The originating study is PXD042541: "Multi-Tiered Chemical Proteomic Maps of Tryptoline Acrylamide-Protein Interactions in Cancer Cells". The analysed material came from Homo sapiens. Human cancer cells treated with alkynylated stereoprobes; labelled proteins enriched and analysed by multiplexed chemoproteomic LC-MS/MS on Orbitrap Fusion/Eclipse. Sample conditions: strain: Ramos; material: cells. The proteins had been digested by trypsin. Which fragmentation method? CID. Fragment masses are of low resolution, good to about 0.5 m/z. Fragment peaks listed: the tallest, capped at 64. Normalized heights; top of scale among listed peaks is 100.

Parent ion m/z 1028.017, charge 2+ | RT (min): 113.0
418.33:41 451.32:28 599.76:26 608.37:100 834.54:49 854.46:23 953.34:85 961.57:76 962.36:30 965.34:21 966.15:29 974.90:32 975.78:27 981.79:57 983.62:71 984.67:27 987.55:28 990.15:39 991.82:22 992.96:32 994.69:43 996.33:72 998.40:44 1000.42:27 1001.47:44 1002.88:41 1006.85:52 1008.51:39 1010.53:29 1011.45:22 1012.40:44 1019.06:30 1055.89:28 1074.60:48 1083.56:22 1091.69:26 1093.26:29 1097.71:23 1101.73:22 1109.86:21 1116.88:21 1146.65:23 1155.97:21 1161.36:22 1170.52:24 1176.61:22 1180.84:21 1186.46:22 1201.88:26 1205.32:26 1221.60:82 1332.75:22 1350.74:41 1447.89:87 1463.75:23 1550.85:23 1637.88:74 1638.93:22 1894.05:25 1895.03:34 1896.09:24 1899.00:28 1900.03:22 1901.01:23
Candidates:
1. (+304.21)-ISSIEFGYMDYAQAR, probability 0.99
Modified residues: a TMTpro tag on the N-terminus
Molecular formula: C86[13C]7H140N20[15N]2O28S
Calculated mass: 2054.0104 Da
Intensity explained: 32%
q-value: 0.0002
Fragment assignments:
ion	m/z
b1	418.33
y5	608.37
b5	834.54
y7	854.46
b6	981.79
p-H2O^2+	1019.06
y9	1074.60
b8	1201.88
y10	1221.60
b9	1332.75
y11	1350.74
b10	1447.89
y12	1463.75
y13	1550.85
y14	1637.88
y14 isotope	1638.93